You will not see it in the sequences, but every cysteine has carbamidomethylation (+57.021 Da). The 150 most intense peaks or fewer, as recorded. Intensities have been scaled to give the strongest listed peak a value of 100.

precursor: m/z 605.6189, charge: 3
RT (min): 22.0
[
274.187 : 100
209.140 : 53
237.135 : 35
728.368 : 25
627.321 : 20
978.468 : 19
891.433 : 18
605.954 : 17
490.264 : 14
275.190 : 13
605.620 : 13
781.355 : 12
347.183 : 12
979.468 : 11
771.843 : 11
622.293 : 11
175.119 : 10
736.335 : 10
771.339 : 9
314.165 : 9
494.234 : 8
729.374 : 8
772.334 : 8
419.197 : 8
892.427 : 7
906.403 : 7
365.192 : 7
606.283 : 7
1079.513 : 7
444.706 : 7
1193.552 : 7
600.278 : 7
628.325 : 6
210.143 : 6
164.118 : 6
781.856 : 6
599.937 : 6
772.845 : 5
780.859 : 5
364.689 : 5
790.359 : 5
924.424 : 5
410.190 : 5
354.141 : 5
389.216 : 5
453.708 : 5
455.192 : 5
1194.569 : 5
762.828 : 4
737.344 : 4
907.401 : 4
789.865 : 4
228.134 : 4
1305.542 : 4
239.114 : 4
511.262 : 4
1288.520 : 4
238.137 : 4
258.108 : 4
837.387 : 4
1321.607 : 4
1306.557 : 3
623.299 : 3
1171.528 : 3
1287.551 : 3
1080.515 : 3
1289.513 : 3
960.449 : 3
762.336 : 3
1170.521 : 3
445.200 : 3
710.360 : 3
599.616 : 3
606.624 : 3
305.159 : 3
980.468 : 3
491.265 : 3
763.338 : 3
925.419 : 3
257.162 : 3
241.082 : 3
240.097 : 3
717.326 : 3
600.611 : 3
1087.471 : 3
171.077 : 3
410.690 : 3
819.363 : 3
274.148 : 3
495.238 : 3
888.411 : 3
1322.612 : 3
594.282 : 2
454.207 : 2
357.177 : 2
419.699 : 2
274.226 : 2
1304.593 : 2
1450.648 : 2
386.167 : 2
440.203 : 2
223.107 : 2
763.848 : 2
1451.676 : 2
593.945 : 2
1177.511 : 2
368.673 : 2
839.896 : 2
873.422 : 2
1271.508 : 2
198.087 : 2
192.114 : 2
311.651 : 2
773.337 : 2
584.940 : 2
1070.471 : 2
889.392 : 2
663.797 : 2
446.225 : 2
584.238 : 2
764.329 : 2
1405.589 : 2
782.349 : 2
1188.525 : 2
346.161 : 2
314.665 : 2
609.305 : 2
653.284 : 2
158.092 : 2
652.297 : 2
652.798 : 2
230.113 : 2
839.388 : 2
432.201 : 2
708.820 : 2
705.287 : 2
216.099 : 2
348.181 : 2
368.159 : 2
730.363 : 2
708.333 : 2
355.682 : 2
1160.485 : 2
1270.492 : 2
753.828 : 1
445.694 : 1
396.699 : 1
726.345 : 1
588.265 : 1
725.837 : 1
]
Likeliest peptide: HVQEQNTSYTHTDVR
ID confidence: very strong, 99%
Formula: C75H115N25O28
Bond coverage: 14 of 14
Observed mass: 1813.835 Da
Specificity: one end was not made by the enzyme
Order taken from the database: none
Labelled peaks: 175.119 (y1); 274.187 (y2); 389.216 (y3); 490.264 (y4); 627.321 (y5); 314.165 (y5²⁺); 728.368 (y6); 364.689 (y6²⁺); 891.433 (y7); 446.225 (y7²⁺); 978.468 (y8); 1079.513 (y9); 1193.552 (y10); 1321.607 (y11); 1450.648 (y12); 725.837 (y12²⁺); 789.865 (y13²⁺); 839.388 (y14²⁺); 237.135 (b2); 365.192 (b3); 494.234 (b4); 622.293 (b5); 311.651 (b5²⁺); 736.335 (b6); 368.673 (b6²⁺); 837.387 (b7); 419.197 (b7²⁺); 924.424 (b8); 1087.471 (b9); 1188.525 (b10); 771.339 (b13²⁺); 158.092 (y1-NH3); 257.162 (y2-NH3); 609.305 (y5-H2O); 305.159 (y5-H2O²⁺); 710.360 (y6-H2O); 355.682 (y6-H2O²⁺); 873.422 (y7-H2O); 960.449 (y8-H2O); 588.265 (y10-H2O²⁺); 1304.593 (y11-NH3); 652.297 (y11-H2O²⁺); 717.326 (y12-NH3²⁺); 780.859 (y13-H2O²⁺); 781.355 (y13-NH3²⁺); 347.183 (b3-H2O); 819.363 (b7-H2O); 410.190 (b7-H2O²⁺); 906.403 (b8-H2O); 453.708 (b8-H2O²⁺); 1070.471 (b9-NH3); 1170.521 (b10-H2O); 762.336 (b13-H2O²⁺); 762.828 (b13-NH3²⁺); 209.140 (a2); 599.616 (parent-H2O³⁺); 599.937 (parent-NH3³⁺); 605.620 (parent³⁺); 198.087 (internal NT-H2O); 216.099 (internal NT); 228.134 (internal VQ); 230.113 (internal QE-CO); 239.114 (internal TH); 240.097 (internal QE-H2O); 258.108 (internal QE); 354.141 (internal HTD); 357.177 (internal VQE); 368.159 (internal QEQ-H2O); 386.167 (internal QEQ); 455.192 (internal THTD); 210.143 (a2+i); 238.137 (b2+i); 275.190 (y2+i); 314.665 (y5²⁺+i); 410.690 (b7-H2O²⁺+i); 419.699 (b7²⁺+i); 454.207 (b8-H2O²⁺+i); 491.265 (y4+i); 495.238 (b4+i); 605.954 (parent³⁺+i); 606.283 (parent³⁺+2i); 623.299 (b5+i); 628.325 (y5+i); 652.798 (y11-H2O²⁺+i); 726.345 (y12²⁺+i); 729.374 (y6+i); 737.344 (b6+i); 771.843 (b13²⁺+i); 781.856 (y13-NH3²⁺+i); 839.896 (y14²⁺+i); 907.401 (b8-H2O+i); 925.419 (b8+i); 979.468 (y8+i); 980.468 (y8+2i); 1080.515 (y9+i); 1171.528 (b10-H2O+i); 1322.612 (y11+i)

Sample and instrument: The study's record names Ramazzottius varieornatus and Hypsibius exemplaris. Protein cleavage by trypsin. Acquisition: HCD on Orbitrap Exploris 480.